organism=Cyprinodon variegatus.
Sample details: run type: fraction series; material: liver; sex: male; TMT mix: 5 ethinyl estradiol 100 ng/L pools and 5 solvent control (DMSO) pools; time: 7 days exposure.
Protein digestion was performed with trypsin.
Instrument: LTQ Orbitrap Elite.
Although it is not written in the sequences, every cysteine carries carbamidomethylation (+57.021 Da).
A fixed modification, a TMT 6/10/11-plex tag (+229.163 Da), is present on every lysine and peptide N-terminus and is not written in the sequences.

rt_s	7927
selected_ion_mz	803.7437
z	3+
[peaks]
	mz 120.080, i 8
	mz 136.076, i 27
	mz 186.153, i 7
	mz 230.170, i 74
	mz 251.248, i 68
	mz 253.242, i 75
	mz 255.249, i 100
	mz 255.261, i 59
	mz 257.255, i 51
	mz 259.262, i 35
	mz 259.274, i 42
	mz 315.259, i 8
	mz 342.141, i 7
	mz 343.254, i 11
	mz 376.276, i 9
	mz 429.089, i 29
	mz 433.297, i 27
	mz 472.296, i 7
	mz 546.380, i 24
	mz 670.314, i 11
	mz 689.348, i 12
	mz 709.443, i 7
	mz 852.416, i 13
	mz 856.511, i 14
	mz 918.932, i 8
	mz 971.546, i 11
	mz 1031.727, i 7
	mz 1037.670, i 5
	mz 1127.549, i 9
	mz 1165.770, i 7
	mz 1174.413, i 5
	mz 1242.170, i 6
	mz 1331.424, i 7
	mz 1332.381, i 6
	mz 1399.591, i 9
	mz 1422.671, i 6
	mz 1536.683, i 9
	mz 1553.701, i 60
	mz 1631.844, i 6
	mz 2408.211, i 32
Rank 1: LEGCYSRDEVDFYLGK
Confidence: 99%
Formula: C102[13C]8H167N23[15N]2O33S | Theoretical neutral mass: 2408.2088 Da | Explained intensity: 36% | Bonds covered: 11 of 15 | Source protein: Large ribosomal subunit protein eL33 (A0A3Q2G7M4) | Protein positions: 30-45 | Observed mass: 2408.209 Da
Fragment annotation:
mz,ion
230.170,intact tag
1553.701,b11
433.297,y2
136.076,imm(Y)
546.380,y3
856.511,y5
852.416,b5
689.348,b4
343.254,b1
670.314,b9²⁺
971.546,y6
376.276,y1
1536.683,b11-NH3
120.080,imm(F)
315.259,a1
472.296,b2
709.443,y4